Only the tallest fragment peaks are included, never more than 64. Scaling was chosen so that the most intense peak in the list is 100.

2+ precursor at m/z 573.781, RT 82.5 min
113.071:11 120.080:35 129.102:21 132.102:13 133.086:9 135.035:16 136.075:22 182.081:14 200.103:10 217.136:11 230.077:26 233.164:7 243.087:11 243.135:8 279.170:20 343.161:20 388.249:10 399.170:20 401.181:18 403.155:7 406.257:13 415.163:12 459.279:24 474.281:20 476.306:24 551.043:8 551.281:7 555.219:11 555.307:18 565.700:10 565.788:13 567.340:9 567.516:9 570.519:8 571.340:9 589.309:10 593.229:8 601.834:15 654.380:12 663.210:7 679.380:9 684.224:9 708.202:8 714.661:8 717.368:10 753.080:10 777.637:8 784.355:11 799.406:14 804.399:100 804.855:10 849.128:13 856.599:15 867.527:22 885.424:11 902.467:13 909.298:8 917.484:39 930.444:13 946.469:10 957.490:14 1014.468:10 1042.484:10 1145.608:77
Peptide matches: {"NDISQDWRL": 0.99}
Mods: none
Intensity explained: 24%
Backbone bonds with an ion: 6 of 8
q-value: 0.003
Protein: Beta-glucuronidase (GUSB, P08236)
Organism: Homo sapiens
Stretches of unproven order: N1-D2, W7-R8
Annotation:
113.071 11 ?
120.080 35 ?
129.102 21 ?
132.102 13 y1
133.086 9 ?
135.035 16 ?
136.075 22 ?
182.081 14 ?
200.103 10 ?
217.136 11 ?
230.077 26 b2
233.164 7 ?
243.087 11 ?
243.135 8 ?
279.170 20 ?
343.161 20 b3
388.249 10 ?
399.170 20 ?
401.181 18 ?
403.155 7 ?
406.257 13 ?
415.163 12 ?
459.279 24 ?
474.281 20 y3
476.306 24 ?
551.043 8 ?
551.281 7 ?
555.219 11 ?
555.307 18 ?
565.700 10 ?
565.788 13 ?
567.340 9 ?
567.516 9 ?
570.519 8 ?
571.340 9 ?
589.309 10 y4
593.229 8 ?
601.834 15 ?
654.380 12 ?
663.210 7 ?
679.380 9 ?
684.224 9 ?
708.202 8 ?
714.661 8 ?
717.368 10 y5
753.080 10 ?
777.637 8 ?
784.355 11 ?
799.406 14 ?
804.399 100 y6
804.855 10 ?
849.128 13 ?
856.599 15 ?
867.527 22 ?
885.424 11 ?
902.467 13 ?
909.298 8 ?
917.484 39 y7
930.444 13 ?
946.469 10 ?
957.490 14 ?
1014.468 10 ?
1042.484 10 ?
1145.608 77 ?

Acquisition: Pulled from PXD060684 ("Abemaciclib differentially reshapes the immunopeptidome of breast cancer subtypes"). The sample under study is from Homo sapiens. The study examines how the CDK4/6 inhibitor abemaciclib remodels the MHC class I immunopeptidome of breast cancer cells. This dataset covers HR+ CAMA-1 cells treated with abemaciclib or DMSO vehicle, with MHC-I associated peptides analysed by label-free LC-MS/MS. Experimental condition: strain: CAMA-1; material: cell line; health: breast adenocarcinoma (HR+); treatment: abemaciclib. The experiment did not involve protease digestion of the sample. Analysis was carried out on LTQ FT.